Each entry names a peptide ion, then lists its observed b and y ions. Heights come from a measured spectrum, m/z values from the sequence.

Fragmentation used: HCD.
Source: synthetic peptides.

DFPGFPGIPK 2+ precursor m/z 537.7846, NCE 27
147.113 1 y1
244.166 8 y2
263.103 4 b2
329.700 1 y6++
357.250 1 y3
360.155 1 b3
406.737 100 y8++
414.271 1 y4
417.177 1 b4
480.271 1 y9++
511.324 7 y5
564.245 1 b5
658.392 2 y6
715.414 7 y7
812.466 22 y8
831.404 1 b8

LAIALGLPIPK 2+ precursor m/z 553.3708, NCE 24
147.113 4 y1
185.128 58 b2
244.166 41 y2
298.213 44 b3
369.250 66 b4
454.302 14 y4
461.310 29 y9++
482.334 17 b5
539.355 8 b6
567.386 7 y5
624.408 100 y6
652.439 10 b7
737.492 71 y7
749.492 5 b8
808.529 85 y8
862.576 8 b9
921.613 36 y9
992.650 10 y10

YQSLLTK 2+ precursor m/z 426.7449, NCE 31
147.113 20 y1
237.668 1 y4++
248.160 62 y2
292.129 25 b2
345.213 1 y6++
361.245 28 y3
379.161 4 b3
474.329 9 y4
492.245 1 b4
561.361 100 y5
689.419 33 y6

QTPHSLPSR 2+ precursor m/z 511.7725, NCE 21
175.119 3 y1
230.114 24 b2
348.693 3 y6++
359.204 15 y3
397.219 100 y7++
447.743 20 y8++
464.225 2 b4
472.288 2 y4
559.320 9 y5
664.341 3 b6
696.379 3 y6
793.432 59 y7

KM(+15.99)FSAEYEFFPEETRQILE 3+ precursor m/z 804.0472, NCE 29
148.060 58 y1
261.145 41 y2
501.715 13 b8++
557.791 49 y9++
581.275 7 b5
631.325 14 y10++
648.784 7 b10++
710.318 18 b6
759.436 13 y6
873.381 9 b7
888.479 13 y7
1002.424 51 b8
1017.521 15 y8
1018.957 22 b16++
1075.499 22 b17++
1114.574 100 y9
1149.492 33 b9
1261.642 9 y10
1296.561 12 b10

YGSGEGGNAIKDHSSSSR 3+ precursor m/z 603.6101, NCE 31
175.119 2 y1
221.092 33 b2
308.124 11 b3
330.657 6 y6++
365.146 3 b4
452.218 6 y8++
494.188 4 b5
523.247 12 y5
544.278 5 y10++
629.810 11 y12++
658.321 59 y13++
660.306 11 y6
722.842 25 y14++
751.353 47 y15++
775.333 11 y7
794.869 76 y16++
823.380 100 y17++
903.428 12 y8

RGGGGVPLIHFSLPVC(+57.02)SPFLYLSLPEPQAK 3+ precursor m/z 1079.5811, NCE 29
147.113 3 y1
214.130 1 b2
218.150 5 y2
291.161 3 b7++
328.173 1 b4
346.208 1 y3
347.703 2 b8++
385.194 1 b5
404.245 3 b9++
443.261 62 y4
472.775 83 b10++
484.263 24 b6
546.309 56 b11++
572.304 3 y5
581.315 37 b7
589.825 100 b12++
646.367 61 b13++
669.357 82 y6
694.399 16 b8
694.893 15 b14++
703.390 2 y12++
744.428 24 b15++
751.916 4 y13++
782.441 16 y7
807.484 57 b9
824.443 17 b16++
867.959 23 b17++
869.473 29 y8
875.448 1 y15++
916.485 3 b18++
944.542 16 b10
973.508 18 y17++
982.557 18 y9
990.020 14 b19++
1030.050 3 y18++
1046.562 22 b20++
1091.611 5 b11
1128.093 15 b21++
1145.620 19 y10
1178.643 6 b12
1184.635 11 b22++
1215.630 6 y21++
1228.151 7 b23++
1258.704 7 y11
1284.693 5 b24++
1291.727 32 b13
1377.240 3 y24++
1405.773 2 y12
1487.848 3 b15
1502.825 19 y13
1589.857 9 y14
1734.911 2 b17
1749.888 7 y15
1848.956 2 y16
1946.009 20 y17

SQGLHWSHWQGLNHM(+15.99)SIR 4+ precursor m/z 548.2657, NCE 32
175.119 24 y1
216.098 57 b2
273.119 30 b3
296.157 9 y7+++
330.168 32 y5++
375.235 45 y3
387.190 12 y6++
472.243 11 y8++
522.270 47 y4
523.262 11 b5
536.272 8 y9++
556.600 8 y13+++
602.286 77 y14+++
624.289 11 b10++
629.311 26 y10++
658.988 100 y16+++
659.329 85 y5
697.841 27 y11++
741.357 27 y12++
766.363 20 b13++
773.372 20 y6
834.397 44 y13++
834.893 24 b14++
933.433 7 b8
943.478 12 y8

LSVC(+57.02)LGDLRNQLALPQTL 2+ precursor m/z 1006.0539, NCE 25
233.150 1 y2
458.261 100 y4
460.222 1 b4
571.345 13 y5
642.382 2 y6
720.885 6 b13++
745.355 1 b7
755.466 1 y7
777.427 5 b14++
825.953 1 b15++
889.983 3 b16++
940.507 6 b17++
1014.540 2 b9
1153.669 2 y10
1256.642 1 b11
1266.753 1 y11
1369.726 6 b12
1438.801 2 y13
1440.763 11 b13
1551.885 1 y14
1553.847 51 b14